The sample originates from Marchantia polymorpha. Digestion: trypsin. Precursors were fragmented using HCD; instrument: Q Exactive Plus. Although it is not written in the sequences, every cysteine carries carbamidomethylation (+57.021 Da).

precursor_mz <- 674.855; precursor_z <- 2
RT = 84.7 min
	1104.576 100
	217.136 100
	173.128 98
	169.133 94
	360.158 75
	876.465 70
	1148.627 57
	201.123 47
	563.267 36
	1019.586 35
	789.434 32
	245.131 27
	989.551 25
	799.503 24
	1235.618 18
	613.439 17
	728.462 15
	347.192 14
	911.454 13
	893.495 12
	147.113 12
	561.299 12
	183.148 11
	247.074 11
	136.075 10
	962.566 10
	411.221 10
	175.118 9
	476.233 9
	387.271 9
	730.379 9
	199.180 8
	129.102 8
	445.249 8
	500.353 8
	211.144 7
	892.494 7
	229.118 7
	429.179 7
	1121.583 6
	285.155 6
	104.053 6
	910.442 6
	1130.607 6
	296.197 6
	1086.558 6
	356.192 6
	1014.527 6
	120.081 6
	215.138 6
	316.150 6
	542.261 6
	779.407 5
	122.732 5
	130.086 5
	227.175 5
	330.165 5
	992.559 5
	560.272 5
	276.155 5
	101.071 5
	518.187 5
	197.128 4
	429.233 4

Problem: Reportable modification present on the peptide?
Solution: No, nothing to report.

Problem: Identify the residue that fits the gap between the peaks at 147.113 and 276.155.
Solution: They sit 129.042 apart, and that matches glutamate (E) (residue mass 129.043).

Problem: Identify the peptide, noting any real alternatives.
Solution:
1. LMDLSLLSEAEK, 0.99

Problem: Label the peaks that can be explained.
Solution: {"M immonium": 104.053, "y1-H2O": 129.102, "y1-NH3": 130.086, "y1": 147.113, "int. LS-CO": 173.128, "int. LL-CO": 199.180, "int. LS": 201.123, "a2": 217.136, "int. LL": 227.175, "int. DL": 229.118, "b2": 245.131, "int. MD": 247.074, "y2": 276.155, "int. DLS": 316.150, "y3-NH3": 330.165, "y3": 347.192, "b3": 360.158, "int. DLSL": 429.233, "y4": 476.233, "b5-H2O": 542.261, "b5": 560.272, "y5": 563.267, "y7": 789.434, "y8": 876.465, "y9": 989.551, "y10-H2O": 1086.558, "y10": 1104.576, "y11": 1235.618}

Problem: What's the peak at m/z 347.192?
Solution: The peak at m/z 347.192 belongs to y3, i.e. the last 3 residues (AEK), charge 1+.